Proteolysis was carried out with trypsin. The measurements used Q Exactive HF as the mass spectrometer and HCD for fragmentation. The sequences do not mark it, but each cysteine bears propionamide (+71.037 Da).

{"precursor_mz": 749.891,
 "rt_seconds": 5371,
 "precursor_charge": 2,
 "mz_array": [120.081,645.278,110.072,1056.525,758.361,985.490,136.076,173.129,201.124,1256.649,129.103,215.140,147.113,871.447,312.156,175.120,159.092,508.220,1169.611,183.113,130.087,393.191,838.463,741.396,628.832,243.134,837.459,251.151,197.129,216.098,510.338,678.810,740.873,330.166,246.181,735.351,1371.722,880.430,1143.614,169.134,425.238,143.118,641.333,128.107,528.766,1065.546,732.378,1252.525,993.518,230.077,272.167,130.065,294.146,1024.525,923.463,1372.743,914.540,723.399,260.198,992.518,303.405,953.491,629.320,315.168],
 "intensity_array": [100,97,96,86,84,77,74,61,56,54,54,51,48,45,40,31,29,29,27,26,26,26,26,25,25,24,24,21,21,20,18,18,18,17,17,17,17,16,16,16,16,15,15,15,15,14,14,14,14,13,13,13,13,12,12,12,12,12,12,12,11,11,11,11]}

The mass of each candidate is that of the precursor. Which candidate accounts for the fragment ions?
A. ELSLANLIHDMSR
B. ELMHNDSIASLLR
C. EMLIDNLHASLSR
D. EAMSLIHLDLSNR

A; ELSLANLIHDMSR. b and y ions matched: 14 for A, 4 for B, 1 for C and 1 for D.

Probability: 0.99
Fragment ions:
Imm-H	110.07
internal-LS-28	173.13
y1	175.12
internal-LS-18	183.11
internal-LS	201.12
a2	215.14
b2	243.13
internal-IH	251.15
b3-18	312.16
b3	330.17
y3	393.19
b4-18	425.24
y4	508.22
y9^2	528.77
y11^2	628.83
y5	645.28
b7-18	723.40
y6	758.36
y7	871.45
y8	985.49
y9	1056.53
y10	1169.61
y11	1256.65